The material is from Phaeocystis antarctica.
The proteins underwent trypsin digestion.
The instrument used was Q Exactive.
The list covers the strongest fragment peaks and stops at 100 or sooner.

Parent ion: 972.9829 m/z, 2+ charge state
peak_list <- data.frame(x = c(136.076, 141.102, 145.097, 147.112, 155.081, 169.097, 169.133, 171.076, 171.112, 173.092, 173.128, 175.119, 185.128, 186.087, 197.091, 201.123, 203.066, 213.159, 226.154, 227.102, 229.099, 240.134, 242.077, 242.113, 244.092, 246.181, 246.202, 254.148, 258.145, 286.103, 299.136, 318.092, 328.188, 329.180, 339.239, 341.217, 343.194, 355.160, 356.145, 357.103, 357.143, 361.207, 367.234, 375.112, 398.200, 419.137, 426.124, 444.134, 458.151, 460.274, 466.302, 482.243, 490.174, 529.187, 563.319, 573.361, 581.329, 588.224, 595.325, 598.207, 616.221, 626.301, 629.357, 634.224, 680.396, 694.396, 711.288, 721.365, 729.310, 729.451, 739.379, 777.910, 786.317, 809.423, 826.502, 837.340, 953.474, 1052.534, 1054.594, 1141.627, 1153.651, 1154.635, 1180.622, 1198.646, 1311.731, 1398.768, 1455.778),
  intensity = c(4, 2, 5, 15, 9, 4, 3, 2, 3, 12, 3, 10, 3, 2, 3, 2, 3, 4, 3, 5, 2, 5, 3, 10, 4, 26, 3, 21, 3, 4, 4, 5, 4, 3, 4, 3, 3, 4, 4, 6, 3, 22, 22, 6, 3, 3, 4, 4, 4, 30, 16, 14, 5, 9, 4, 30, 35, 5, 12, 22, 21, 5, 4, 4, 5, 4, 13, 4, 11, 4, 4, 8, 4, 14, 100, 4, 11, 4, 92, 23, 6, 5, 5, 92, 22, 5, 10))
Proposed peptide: ATSDDGSIGSPMPGVIVDVK - 99%
Calculated mass: 1943.9510 Da
Matched intensity: 77%
Bond coverage: 14 of 19
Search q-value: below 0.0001
Neutral mass: 1943.951 Da
Annotation: 145.097 [a2], 147.112 [y1], 155.081 [b2-H2O], 171.112 [internal IG], 173.092 [b2], 173.128 [internal SI-CO], 201.123 [internal SI], 203.066 [internal SD], 213.159 [internal VI], 229.099 [internal PM], 240.134 [internal GSI-H2O], 242.113 [b3-H2O], 246.181 [y2], 254.148 [internal PGV], 258.145 [internal GSI], 318.092 [internal SDD], 328.188 [internal IVD], 343.194 [y3-H2O], 357.143 [b4-H2O], 361.207 [y3], 367.234 [internal PGVI], 375.112 [internal SDDG], 419.137 [internal TSDD], 460.274 [y4], 466.302 [internal PGVIV], 482.243 [internal PMPGV], 490.174 [b5], 529.187 [b6-H2O], 573.361 [y5], 581.329 [internal PGVIVD], 595.325 [internal PMPGVI], 616.221 [b7-H2O], 634.224 [b7], 729.310 [b8-H2O], 729.451 [y7], 786.317 [b9-H2O], 826.502 [y8], 1054.594 [y10], 1141.627 [y11], 1198.646 [y12], 1311.731 [y13], 1398.768 [y14], 1455.778 [y15]